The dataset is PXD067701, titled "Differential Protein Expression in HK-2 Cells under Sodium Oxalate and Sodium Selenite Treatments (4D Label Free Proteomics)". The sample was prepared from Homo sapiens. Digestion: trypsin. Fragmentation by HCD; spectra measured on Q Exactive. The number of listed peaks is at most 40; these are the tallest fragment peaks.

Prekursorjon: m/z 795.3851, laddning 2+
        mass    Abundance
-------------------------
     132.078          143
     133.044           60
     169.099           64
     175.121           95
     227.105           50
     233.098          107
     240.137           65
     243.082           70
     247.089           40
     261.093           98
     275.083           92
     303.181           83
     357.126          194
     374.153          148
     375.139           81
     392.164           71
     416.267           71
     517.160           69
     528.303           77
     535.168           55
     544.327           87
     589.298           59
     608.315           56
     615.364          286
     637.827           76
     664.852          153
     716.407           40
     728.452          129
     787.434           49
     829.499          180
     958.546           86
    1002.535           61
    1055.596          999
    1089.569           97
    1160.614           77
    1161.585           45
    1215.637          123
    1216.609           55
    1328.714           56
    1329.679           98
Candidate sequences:
* EMNC(cam)PETIAQIQR | 0.99
PTMs: carbamidomethylation on C4; Molecular formula: C64H108N20O23S2; Calculated mass: 1588.7338 Da; Cleavages seen: 11 of 12; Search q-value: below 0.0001; Protein's organism: Homo sapiens; Precursor neutral mass: 1588.756 Da
Assignments:
- 1055.596: y9
- 615.364: y5
- 357.126: b3-H2O
- 829.499: y7
- 728.452: y6
- 1215.637: y10
- 233.098: a2
- 1329.679: y11
- 261.093: b2
- 175.121: y1
- 275.083: internal NC(cam)
- 544.327: y4
- 958.546: y8
- 303.181: y2
- 375.139: b3
- 528.303: y9^2+
- 416.267: y3
- 243.082: b2-H2O
- 517.160: b4-H2O
- 133.044: C(cam) immonium
- 608.315: y10^2+
- 535.168: b4
- 227.105: internal PE
- 247.089: internal NC(cam)-CO